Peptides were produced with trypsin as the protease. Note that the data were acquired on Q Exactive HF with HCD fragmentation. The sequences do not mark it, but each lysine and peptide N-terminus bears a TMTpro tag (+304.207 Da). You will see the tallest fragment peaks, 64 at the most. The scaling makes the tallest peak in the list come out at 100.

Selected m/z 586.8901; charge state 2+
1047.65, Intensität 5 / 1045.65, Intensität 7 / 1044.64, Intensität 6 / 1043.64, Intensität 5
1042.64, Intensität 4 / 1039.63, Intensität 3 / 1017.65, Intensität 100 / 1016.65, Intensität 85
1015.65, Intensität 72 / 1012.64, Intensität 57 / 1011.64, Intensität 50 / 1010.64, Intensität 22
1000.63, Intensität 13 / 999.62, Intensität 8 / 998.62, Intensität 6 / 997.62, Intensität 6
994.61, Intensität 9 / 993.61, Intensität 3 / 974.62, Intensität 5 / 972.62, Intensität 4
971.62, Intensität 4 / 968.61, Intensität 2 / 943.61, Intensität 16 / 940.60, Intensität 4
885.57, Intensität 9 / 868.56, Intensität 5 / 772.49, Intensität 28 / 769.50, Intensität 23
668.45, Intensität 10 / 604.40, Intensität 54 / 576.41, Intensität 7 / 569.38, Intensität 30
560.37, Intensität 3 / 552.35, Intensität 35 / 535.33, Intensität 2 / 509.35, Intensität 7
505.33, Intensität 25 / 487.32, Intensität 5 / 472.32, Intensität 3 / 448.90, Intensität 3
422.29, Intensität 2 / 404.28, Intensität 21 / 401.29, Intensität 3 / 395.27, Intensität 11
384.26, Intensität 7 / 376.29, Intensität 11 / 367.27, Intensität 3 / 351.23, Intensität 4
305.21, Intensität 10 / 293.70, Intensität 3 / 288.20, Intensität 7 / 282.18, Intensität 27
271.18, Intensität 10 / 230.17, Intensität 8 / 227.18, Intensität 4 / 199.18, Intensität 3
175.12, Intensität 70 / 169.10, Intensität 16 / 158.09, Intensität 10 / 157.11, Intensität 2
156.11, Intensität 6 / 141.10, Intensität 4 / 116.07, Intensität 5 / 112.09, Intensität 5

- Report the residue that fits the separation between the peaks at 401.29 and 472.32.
  Gap of 71.03 observed, consistent with residue mass 71.04 for alanine (A).

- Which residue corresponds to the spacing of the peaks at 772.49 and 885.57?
  The residue mass of leucine or isoleucine (L/I) is 113.08, which matches the gap of 113.08.

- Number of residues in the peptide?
  It has 8 residues.

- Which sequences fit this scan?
  VTVPALLR
Posterior probability: 0.99
Alternative assignments: -

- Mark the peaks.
  175.12 is y1; 604.40 is b3; 552.35 is y5-17; 569.38 is y5; 772.49 is b5; 282.18 is internal-PAL; 505.33 is b2; 769.50 is y7; 404.28 is b1; 395.27 is internal-PALL; 376.29 is a1; 668.45 is y6; 271.18 is y2-17; 158.09 is y1-17; 305.21 is intact tag; 885.57 is b6; 384.26 is y3-17; 576.41 is a3; 288.20 is y2; 487.32 is b2-18; 112.09 is immonium R-17; 401.29 is y3; 472.32 is y4; 157.11 is y1-18

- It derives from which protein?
  N-acyl-aromatic-L-amino acid amidohydrolase (carboxylate-forming) (Acy3, Q91XE4), residues 302 to 309.

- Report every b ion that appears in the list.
  b1, b2, b3, b5 and b6.

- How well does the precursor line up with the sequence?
  Calculated m/z: 586.8879; error: +3.7 ppm.